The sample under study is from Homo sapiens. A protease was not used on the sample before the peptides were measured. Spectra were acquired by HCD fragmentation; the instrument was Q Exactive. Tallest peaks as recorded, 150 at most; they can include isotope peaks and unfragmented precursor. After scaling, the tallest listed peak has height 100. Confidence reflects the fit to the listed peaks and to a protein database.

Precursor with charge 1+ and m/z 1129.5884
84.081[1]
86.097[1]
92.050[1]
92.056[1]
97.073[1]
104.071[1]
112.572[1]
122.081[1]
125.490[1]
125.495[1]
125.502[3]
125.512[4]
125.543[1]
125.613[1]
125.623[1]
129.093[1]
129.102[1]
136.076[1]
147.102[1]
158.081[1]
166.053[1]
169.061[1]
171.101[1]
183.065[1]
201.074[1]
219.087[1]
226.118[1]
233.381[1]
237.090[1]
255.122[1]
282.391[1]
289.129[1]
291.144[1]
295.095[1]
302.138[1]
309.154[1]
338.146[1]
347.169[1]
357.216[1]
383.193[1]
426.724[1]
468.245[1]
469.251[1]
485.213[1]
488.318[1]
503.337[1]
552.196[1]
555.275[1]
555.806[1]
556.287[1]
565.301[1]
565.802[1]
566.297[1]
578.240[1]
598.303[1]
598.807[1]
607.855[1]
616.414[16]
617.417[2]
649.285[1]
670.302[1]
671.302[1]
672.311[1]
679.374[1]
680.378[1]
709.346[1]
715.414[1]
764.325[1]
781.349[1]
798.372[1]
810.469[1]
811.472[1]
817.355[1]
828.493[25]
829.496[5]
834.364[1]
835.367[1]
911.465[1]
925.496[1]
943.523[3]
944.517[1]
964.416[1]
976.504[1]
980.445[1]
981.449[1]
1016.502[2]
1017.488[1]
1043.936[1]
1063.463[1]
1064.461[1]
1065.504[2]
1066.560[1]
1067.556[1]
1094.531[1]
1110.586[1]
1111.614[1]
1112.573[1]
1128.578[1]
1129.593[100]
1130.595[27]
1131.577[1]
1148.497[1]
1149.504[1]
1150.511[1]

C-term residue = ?
Leucine or isoleucine, L/I.

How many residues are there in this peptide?
The peptide has 10 residues.

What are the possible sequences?
  GEDPDKRISI | secure, 98%

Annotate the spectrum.
imm K-NH3 84.081 | imm L/I 86.097 | y4 488.318 | y5 616.414 | y5 isotope 617.417 | b7-NH3 781.349 | b7 798.372 | y7-NH3 811.472 | y7 828.493 | y7 isotope 829.496 | b8 911.465 | y8 943.523

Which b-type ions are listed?
b7 and b8.

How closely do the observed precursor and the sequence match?
Expected m/z 1129.5848; deviation +3.2 ppm.

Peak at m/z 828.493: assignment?
The peak at m/z 828.493 is assigned to y7, which represents the last 7 residues (PDKRISI), charge 1+.